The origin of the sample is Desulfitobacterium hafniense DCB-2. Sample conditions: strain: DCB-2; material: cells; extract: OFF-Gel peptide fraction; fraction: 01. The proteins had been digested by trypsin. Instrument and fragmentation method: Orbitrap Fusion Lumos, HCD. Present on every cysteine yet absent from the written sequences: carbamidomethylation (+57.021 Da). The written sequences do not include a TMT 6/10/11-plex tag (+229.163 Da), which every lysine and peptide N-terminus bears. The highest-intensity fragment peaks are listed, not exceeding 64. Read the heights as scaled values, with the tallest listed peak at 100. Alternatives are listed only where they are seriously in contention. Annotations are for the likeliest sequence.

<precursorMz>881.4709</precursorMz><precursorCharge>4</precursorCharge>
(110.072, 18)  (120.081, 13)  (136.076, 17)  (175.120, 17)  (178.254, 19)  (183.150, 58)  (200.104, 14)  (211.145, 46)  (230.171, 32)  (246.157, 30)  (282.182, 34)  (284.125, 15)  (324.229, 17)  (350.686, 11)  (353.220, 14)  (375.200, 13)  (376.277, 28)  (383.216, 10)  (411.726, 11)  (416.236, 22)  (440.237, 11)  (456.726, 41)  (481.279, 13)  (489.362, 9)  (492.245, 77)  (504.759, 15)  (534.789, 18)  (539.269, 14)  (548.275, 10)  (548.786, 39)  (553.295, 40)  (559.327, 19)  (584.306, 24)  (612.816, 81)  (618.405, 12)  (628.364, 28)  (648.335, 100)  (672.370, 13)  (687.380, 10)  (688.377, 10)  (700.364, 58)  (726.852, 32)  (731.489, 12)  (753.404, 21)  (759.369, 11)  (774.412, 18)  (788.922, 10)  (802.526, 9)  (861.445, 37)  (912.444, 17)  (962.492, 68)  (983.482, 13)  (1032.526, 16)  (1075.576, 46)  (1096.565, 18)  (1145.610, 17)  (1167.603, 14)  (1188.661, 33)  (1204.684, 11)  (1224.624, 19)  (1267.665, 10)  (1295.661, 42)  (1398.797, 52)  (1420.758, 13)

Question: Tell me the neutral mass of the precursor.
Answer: The neutral mass is 3521.854 Da, from (m/z − 1.00728) × 4.

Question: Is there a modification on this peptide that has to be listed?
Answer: No, none to report.

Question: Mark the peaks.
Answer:
- 175.12: y1
- 246.16: y2
- 375.20: y3
- 559.33: y5
- 687.38: y6
- 774.41: y7
- 861.45: y8
- 962.49: y9
- 1075.58: y10
- 1188.66: y11
- 1398.80: y13
- 416.24: b2
- 553.30: b3
- 700.36: b4
- 350.69: b4^2+
- 912.44: b6
- 456.73: b6^2+
- 983.48: b7
- 492.25: b7^2+
- 1096.57: b8
- 548.79: b8^2+
- 1167.60: b9
- 584.31: b9^2+
- 1224.62: b10
- 612.82: b10^2+
- 1295.66: b11
- 648.34: b11^2+
- 753.40: b13^2+
- 788.92: b14^2+
- 672.37: a4
- 1267.67: a11
- 183.15: int. PL-CO
- 200.10: int. AQ
- 211.15: int. PL
- 282.18: int. APL
- 284.13: int. PDA
- 324.23: int. PIL
- 353.22: int. APLA
- 481.28: int. PLAAQ
- 110.07: imm(H)
- 120.08: imm(F)
- 136.08: imm(Y)
- 230.17: tag ion

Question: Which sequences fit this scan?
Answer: ADHFPDALAGAPLAAQYDAPILLTSSQALEAR
Certainty: high
Probable second peptide in the scan: ITDELCAILEK [z=2] - y1 376.28, y3 618.41, b4 688.38, y4 731.49, y5 802.53, b7 1032.53, b8 1145.61, y8 1204.68, y10 1420.76